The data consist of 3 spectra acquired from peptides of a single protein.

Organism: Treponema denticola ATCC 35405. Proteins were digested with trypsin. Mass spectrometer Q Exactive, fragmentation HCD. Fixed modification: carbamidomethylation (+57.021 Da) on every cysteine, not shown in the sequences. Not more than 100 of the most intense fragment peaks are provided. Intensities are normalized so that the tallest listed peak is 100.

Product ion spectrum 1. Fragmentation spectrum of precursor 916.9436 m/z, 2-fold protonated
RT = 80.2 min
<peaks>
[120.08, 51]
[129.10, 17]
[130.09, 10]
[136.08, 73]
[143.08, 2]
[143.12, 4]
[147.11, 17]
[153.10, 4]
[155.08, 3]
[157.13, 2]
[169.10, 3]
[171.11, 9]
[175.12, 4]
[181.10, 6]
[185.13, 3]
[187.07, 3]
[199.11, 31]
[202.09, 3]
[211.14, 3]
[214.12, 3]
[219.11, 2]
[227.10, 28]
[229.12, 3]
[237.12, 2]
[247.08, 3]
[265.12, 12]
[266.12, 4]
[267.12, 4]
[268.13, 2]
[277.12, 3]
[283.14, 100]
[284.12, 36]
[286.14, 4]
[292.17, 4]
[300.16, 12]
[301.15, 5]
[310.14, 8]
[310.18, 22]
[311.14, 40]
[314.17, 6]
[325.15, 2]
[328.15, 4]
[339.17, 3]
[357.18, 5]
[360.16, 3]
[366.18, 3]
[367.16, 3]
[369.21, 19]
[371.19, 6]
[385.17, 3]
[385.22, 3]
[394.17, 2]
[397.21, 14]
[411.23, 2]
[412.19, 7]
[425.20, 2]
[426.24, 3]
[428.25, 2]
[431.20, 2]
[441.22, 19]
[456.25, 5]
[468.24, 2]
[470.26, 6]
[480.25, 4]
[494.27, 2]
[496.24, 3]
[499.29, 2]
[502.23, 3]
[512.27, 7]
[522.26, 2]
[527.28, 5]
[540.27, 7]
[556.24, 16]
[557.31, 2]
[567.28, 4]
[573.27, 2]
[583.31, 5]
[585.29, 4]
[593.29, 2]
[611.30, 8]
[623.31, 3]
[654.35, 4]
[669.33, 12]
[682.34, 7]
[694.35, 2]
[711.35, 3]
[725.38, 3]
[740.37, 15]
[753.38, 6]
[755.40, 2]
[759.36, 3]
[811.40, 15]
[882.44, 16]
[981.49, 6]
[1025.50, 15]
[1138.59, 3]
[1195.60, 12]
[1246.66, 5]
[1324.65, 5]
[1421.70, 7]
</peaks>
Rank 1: FYTPEGLE(me)AAALDMYK
Est. probability: 90%
Could also be: none
Peak labels: imm F 120.08 | y(1)-H2O 129.10 | y(1)-NH3 130.09 | imm Y 136.08 | internal AA 143.08 | internal GL-CO 143.12 | y(1) 147.11 | internal AL-CO 157.13 | internal GL 171.11 | internal TP-H2O 181.10 | internal AL 185.13 | internal EG 187.07 | internal TP 199.11 | internal AAA 214.12 | internal PE 227.10 | internal LD 229.12 | internal YT-CO 237.12 | internal DM 247.08 | internal YT 265.12 | internal PEG-H2O 266.12 | internal E(me)AA-H2O 268.13 | a(2) 283.14 | internal PEG 284.12 | internal E(me)AA 286.14 | y(2)-H2O 292.17 | internal EGL 300.16 | internal TPE-H2O 310.14 | y(2) 310.18 | b(2) 311.14 | internal GLE(me) 314.17 | internal TPE 328.15 | internal E(me)AAA 357.18 | internal LDM 360.16 | internal AALD 371.19 | b(3)-H2O 394.17 | internal PEGL 397.21 | b(3) 412.19 | y(3) 441.22 | internal PEGLE(me) 540.27 | y(4) 556.24 | internal PEGLE(me)A 611.30 | y(5) 669.33 | y(13)^2 711.35 | y(6) 740.37 | y(7) 811.40 | y(8) 882.44 | y(9) 1025.50 | y(10) 1138.59 | y(11) 1195.60 | y(12) 1324.65 | y(13) 1421.70

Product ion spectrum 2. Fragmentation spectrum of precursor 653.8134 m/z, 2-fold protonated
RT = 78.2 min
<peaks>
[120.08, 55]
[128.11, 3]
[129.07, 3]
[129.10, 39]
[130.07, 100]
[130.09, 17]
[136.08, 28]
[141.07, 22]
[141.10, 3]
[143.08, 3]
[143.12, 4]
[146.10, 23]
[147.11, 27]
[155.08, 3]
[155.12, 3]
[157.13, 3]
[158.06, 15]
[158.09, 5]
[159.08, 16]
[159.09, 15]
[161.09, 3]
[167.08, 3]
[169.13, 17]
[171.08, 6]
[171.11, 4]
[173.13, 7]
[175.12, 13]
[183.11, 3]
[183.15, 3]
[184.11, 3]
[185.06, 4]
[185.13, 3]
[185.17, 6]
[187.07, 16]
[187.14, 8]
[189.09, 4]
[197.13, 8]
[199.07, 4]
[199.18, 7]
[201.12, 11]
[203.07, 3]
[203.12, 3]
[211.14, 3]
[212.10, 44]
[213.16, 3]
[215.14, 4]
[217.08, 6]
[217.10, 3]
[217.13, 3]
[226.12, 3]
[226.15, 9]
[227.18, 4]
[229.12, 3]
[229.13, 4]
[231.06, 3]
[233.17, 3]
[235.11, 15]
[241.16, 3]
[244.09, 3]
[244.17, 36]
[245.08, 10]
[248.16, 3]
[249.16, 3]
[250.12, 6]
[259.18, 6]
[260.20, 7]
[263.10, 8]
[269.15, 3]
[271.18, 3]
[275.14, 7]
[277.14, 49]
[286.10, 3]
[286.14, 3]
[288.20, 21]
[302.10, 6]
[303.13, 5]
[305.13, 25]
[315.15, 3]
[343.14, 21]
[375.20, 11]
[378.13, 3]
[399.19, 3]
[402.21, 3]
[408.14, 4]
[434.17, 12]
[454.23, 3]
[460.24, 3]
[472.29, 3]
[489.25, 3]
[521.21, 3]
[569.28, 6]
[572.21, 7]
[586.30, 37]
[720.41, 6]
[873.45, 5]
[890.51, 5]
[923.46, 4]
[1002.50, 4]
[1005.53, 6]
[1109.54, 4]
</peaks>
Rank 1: (+26)-MFESSIPNMPK
Est. probability: 90%
Could also be: none
Peak labels: imm F 120.08 | y(1)-H2O 129.10 | a(1) 130.07 | y(1)-NH3 130.09 | y(1) 147.11 | b(1) 158.06 | internal SI-CO 173.13 | internal SI-H2O 183.11 | internal IP-CO 183.15 | internal PN-CO 184.11 | internal SI 201.12 | internal IP 211.14 | internal PN 212.10 | y(2)-H2O 226.15 | y(2) 244.17 | a(2) 277.14 | b(2) 305.13 | internal PNM 343.14 | y(3) 375.20 | b(3) 434.17 | y(4) 489.25 | b(4) 521.21 | y(5)-NH3 569.28 | y(5) 586.30 | y(8) 873.45 | y(9) 1002.50

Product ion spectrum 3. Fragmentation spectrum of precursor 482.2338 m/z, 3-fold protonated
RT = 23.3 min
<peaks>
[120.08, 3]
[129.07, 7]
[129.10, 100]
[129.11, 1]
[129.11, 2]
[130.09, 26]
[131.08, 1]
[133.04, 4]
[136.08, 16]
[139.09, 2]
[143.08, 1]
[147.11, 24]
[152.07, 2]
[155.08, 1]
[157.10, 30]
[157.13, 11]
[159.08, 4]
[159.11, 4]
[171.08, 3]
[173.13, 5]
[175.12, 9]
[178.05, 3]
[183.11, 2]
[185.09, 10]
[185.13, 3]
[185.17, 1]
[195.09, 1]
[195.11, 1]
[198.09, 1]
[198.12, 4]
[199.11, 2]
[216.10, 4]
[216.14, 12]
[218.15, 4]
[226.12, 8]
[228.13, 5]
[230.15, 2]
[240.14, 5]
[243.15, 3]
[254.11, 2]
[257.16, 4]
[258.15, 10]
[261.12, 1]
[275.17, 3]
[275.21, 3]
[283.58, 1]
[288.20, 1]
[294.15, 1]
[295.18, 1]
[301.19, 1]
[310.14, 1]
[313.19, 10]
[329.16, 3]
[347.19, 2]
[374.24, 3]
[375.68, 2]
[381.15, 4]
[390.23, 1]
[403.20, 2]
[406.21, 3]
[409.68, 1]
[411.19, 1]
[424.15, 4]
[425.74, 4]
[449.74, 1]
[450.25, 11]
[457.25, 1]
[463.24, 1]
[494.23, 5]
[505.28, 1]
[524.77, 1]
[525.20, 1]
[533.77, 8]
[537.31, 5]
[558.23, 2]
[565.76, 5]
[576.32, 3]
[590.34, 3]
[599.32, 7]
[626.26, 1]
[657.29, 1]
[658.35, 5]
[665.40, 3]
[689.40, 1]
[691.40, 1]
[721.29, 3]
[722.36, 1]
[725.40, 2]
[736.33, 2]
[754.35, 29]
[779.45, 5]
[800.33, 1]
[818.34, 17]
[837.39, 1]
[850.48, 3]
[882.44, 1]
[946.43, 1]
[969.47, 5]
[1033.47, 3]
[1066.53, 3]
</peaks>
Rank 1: VGASPSKPYM(ox)TM(diox)K
Est. probability: 90%
Could also be: none
Peak labels: internal GA 129.07 | a(2) 129.10 | y(1)-NH3 130.09 | internal AS-CO 131.08 | imm Y 136.08 | b(2)-H2O 139.09 | y(1) 147.11 | b(2) 157.10 | internal AS 159.08 | internal SP 185.09 | internal GAS-H2O 198.09 | internal SK-H2O 198.12 | internal GAS 216.10 | internal SK 216.14 | b(3) 228.13 | internal PY 261.12 | internal PSK-H2O 295.18 | y(2) 310.14 | internal PSK 313.19 | y(6)^2 409.68 | y(3) 411.19 | y(4)-CH4SO 494.23 | y(9)-CH4SO^2 533.77 | y(4) 558.23 | y(9)^2 565.76 | y(5)-CH4SO 657.29 | y(5) 721.29 | y(6)-CH4SO 754.35 | y(6)-H2O 800.33 | y(6) 818.34 | y(7)-CH4SO 882.44 | y(7) 946.43 | y(8)-CH4SO 969.47 | y(8) 1033.47 | y(9)-CH4SO 1066.53

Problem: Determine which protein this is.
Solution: Outer membrane hemin-binding protein A (TDE_2056, Q73L10).

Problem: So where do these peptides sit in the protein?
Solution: FYTPEGLEAAALDMYK (73-88), MFESSIPNMPK (204-214), VGASPSKPYMTMK (315-327).

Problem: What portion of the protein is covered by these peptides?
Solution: 10% of the protein: 40 of 403 residues.